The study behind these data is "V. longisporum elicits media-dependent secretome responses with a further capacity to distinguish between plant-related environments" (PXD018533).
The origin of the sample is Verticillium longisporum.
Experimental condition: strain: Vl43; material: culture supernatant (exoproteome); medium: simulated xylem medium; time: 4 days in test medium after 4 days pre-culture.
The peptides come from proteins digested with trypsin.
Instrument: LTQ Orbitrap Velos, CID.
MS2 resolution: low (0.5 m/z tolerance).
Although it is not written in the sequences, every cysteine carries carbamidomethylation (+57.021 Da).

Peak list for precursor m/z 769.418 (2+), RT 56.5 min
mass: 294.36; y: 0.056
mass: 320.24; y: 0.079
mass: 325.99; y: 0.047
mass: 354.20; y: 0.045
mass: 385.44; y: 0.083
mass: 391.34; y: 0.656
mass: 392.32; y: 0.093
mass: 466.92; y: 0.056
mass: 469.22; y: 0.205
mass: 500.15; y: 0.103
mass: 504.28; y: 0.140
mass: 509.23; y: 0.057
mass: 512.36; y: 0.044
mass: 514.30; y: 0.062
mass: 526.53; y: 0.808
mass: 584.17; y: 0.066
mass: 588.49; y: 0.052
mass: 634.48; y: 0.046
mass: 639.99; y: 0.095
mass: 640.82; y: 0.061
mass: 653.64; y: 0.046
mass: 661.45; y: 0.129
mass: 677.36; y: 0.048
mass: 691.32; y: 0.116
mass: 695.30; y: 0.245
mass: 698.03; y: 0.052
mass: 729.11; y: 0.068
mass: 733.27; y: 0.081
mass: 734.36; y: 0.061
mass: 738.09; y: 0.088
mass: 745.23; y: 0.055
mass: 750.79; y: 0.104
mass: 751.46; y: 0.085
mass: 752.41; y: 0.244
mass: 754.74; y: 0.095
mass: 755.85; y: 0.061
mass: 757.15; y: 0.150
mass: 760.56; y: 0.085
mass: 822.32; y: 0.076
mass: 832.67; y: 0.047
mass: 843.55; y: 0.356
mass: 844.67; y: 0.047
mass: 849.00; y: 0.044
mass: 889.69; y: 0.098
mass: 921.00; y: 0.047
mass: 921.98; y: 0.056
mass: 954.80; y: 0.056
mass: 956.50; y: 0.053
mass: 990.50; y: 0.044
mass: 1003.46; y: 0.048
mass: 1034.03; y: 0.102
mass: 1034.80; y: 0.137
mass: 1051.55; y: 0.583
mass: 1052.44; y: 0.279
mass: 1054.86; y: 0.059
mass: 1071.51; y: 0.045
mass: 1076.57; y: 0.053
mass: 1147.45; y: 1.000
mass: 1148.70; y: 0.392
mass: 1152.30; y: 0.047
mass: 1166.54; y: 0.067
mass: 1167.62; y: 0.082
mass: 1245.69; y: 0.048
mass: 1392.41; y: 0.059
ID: [Formyl]-ETLDPSLHLIPFK (prob. 80%)
Precursor neutral mass: 1536.821 Da
Peak annotations: b10 = 1147.45, y9++ = 526.53, y3 = 391.34, y9 = 1051.55, y9 iso1 = 1052.44, b4-H2O = 469.22, y4 = 504.28, y12++ = 691.32, y3 iso1 = 392.32, p-H2O++ = 760.56, y10 = 1166.54, b5 = 584.17, y2 = 294.36, b3-H2O = 354.20